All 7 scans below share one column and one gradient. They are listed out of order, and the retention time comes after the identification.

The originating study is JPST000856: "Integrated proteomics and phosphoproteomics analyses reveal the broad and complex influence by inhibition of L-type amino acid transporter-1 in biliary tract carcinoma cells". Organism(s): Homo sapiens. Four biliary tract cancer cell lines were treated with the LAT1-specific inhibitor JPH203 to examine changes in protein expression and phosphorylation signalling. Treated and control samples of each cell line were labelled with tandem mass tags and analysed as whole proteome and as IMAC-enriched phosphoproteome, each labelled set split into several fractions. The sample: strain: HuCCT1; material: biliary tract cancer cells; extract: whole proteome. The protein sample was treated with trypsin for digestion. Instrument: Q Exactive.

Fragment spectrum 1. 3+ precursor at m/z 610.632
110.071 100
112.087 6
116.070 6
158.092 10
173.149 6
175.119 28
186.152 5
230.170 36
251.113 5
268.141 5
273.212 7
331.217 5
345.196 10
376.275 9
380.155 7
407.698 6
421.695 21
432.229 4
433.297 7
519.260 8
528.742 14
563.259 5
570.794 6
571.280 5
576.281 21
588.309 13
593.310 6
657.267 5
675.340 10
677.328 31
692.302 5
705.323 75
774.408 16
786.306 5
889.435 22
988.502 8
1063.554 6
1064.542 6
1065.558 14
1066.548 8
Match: [TMT6plex]-DSSGQ[Deamidated]HVDVSPTSQR (very strong)
Peak assignments:
110.071 → imm. H
112.087 → imm. R-NH3
158.092 → y1-NH3
175.119 → y1
230.170 → intact tag
345.196 → b1
421.695 → b6 2+
432.229 → b2
519.260 → b3
528.742 → b8 2+
571.280 → y5-NH3
576.281 → b4
588.309 → y5
675.340 → y6
677.328 → a5
705.323 → b5
774.408 → y7
889.435 → y8
988.502 → y9
tR = 49.3 min

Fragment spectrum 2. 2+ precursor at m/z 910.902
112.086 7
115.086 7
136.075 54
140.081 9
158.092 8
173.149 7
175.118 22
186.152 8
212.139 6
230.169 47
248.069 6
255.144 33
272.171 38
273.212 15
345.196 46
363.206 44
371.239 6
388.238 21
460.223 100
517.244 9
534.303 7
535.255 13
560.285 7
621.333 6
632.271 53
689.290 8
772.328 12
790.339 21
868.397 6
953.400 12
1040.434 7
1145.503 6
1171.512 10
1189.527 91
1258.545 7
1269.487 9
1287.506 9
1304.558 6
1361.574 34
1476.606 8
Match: [TMT6plex]-DN[Deamidated]GN[Deamidated]GTYSC[Carbamidomethyl]SYVPR (very strong)
Peak assignments:
112.086 → imm. R-NH3
136.075 → imm. Y
158.092 → y1-NH3
175.118 → y1
230.169 → intact tag
248.069 → internal SC[Carbamidomethyl]
255.144 → y2-NH3
272.171 → y2
345.196 → b1
371.239 → y3
460.223 → b2
517.244 → b3
534.303 → y4
621.333 → y5
632.271 → b4
689.290 → b5
772.328 → b6-H2O
790.339 → b6
868.397 → y7
953.400 → b7
1040.434 → b8
1171.512 → y10-H2O
1189.527 → y10
1269.487 → b10-H2O
1287.506 → b10
1304.558 → y11
1361.574 → y12
1476.606 → y13
tR = 73.4 min

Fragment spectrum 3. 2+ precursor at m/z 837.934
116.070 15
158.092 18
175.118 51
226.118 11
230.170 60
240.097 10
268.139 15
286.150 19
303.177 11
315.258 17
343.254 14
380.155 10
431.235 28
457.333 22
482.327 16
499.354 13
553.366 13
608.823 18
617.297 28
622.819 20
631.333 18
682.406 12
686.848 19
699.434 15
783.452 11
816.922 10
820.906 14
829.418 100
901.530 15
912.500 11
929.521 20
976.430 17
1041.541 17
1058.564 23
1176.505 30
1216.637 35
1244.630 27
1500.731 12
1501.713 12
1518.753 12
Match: [TMT6plex]-LRAETEQ[Deamidated]GEQQR (very strong)
Peak assignments:
158.092 → y1-NH3
175.118 → y1
230.170 → intact tag
286.150 → y2-NH3
303.177 → y2
315.258 → a1
343.254 → b1
431.235 → y3
482.327 → b2-NH3
499.354 → b2
553.366 → b3-NH3
617.297 → y5
622.819 → b9 2+
682.406 → b4-NH3
686.848 → b10 2+
699.434 → b4
783.452 → b5-NH3
829.418 → precursor-NH3 2+
901.530 → a6
912.500 → b6-NH3
929.521 → b6
976.430 → y8
1041.541 → b7-NH3
1058.564 → b7
1176.505 → y10
1216.637 → a9
1244.630 → b9
tR = 47.1 min

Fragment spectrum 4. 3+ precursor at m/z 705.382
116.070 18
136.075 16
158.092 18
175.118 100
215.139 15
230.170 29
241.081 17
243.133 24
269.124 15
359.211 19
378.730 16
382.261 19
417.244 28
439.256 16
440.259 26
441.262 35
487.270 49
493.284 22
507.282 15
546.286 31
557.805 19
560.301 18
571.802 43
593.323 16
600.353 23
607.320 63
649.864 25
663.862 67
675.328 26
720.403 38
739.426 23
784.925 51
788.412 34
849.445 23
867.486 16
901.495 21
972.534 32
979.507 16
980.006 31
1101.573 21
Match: [TMT6plex]-EQLRQEQ[Deamidated]ALLEEIER (very strong)
Peak assignments:
158.092 → y1-NH3
175.118 → y1
215.139 → internal LE-CO
230.170 → intact tag
243.133 → internal LE
359.211 → b1
378.730 → b4 2+
417.244 → y3
487.270 → b2
507.282 → b6 2+
546.286 → y4
571.802 → b7 2+
600.353 → b3
607.320 → b8 2+
663.862 → b9 2+
675.328 → y5
720.403 → b10 2+
739.426 → b4-NH3
784.925 → b11 2+
788.412 → y6
849.445 → b12 2+
867.486 → b5-NH3
901.495 → y7
972.534 → y8
1101.573 → y9
tR = 120.7 min

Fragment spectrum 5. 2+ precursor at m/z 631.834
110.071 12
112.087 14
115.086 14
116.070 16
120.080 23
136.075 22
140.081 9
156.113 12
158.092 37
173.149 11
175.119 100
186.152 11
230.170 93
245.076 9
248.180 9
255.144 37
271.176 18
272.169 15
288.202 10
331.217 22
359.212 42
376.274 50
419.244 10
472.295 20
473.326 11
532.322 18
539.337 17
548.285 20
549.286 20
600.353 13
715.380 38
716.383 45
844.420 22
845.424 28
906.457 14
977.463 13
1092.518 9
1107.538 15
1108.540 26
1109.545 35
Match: [TMT6plex]-Q[Deamidated]LQDEMLR (very strong)
Peak assignments:
112.087 → imm. R-NH3
158.092 → y1-NH3
175.119 → y1
230.170 → intact tag
271.176 → y2-NH3
288.202 → y2
331.217 → a1
359.212 → b1
419.244 → y3
472.295 → b2
548.285 → y4
600.353 → b3
715.380 → b4
844.420 → b5
tR = 82.1 min

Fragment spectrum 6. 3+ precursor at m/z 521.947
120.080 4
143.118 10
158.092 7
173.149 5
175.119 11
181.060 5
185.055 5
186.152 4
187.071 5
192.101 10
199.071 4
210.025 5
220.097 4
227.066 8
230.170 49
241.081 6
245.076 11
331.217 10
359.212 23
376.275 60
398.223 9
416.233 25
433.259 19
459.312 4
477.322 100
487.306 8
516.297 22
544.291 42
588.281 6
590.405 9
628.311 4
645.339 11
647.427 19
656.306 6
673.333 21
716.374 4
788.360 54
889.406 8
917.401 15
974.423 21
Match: [TMT6plex]-EGQEDQ[Deamidated]GLTK[TMT6plex] (very strong)
Peak assignments:
187.071 → internal Q[Deamidated]G
227.066 → internal ED-H2O
230.170 → intact tag
245.076 → internal ED
331.217 → a1
359.212 → b1
376.275 → y1
398.223 → b2-H2O
416.233 → b2
459.312 → y2-H2O
477.322 → y2
516.297 → a3
544.291 → b3
590.405 → y3
645.339 → a4
647.427 → y4
656.306 → b4-NH3
673.333 → b4
788.360 → b5
889.406 → a6
917.401 → b6
974.423 → b7
tR = 63.6 min

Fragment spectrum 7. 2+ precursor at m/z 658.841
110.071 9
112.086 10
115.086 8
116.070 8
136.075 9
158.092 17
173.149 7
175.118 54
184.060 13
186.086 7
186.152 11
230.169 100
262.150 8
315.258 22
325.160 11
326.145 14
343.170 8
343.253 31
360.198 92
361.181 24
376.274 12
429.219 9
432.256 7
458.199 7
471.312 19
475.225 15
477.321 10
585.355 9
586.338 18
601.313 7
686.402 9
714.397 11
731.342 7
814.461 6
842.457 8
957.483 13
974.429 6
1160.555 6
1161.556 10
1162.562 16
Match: [TMT6plex]-LQN[Deamidated]QQN[Deamidated]GQR (strong)
Peak assignments:
112.086 → imm. R-NH3
158.092 → y1-NH3
175.118 → y1
186.086 → internal GQ
230.169 → intact tag
315.258 → a1
343.170 → y3-NH3
343.253 → b1
360.198 → y3
458.199 → y4-NH3
471.312 → b2
475.225 → y4
586.338 → b3
686.402 → a4
714.397 → b4
731.342 → y6
814.461 → a5
842.457 → b5
957.483 → b6
974.429 → y8
tR = 40.9 min